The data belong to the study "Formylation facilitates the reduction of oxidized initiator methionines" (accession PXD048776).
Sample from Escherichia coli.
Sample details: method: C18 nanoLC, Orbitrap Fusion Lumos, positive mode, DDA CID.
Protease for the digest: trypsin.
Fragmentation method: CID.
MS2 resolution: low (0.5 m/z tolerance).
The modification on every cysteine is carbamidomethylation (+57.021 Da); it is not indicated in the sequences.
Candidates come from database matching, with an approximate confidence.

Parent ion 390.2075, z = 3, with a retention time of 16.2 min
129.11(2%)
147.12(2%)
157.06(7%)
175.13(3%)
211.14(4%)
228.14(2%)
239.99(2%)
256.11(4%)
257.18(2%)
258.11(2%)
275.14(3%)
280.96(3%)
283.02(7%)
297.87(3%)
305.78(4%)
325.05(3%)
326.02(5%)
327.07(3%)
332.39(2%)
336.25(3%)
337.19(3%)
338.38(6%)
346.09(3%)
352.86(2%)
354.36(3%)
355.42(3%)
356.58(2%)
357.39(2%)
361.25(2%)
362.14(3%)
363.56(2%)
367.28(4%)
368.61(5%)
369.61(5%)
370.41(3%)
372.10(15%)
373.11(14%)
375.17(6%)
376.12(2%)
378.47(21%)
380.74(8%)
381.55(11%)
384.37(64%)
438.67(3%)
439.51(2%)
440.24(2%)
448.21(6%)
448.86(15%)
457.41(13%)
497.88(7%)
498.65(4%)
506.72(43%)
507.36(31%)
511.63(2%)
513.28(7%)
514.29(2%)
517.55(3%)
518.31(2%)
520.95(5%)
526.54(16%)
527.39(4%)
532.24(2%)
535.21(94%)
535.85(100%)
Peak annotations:
y1: 147.12
b2: 157.06
b3: 256.11
y2: 275.14
y8²⁺: 457.41
y9²⁺: 506.72
y4: 513.28
y4 isotope: 514.29
y10-H2O²⁺: 526.54
y10²⁺: 535.21
Match: VGVQNGTTHQK [confident]
Modifications: none; Monoisotopic mass: 1167.5996 Da; Bonds covered: 6 of 10; Protein: Putative ABC transporter arginine-binding protein 2 (artI, P30859); Location: 129-139; Measured neutral mass: 1167.601 Da; Order not shown by the fragments: Q4-T7, T8-H9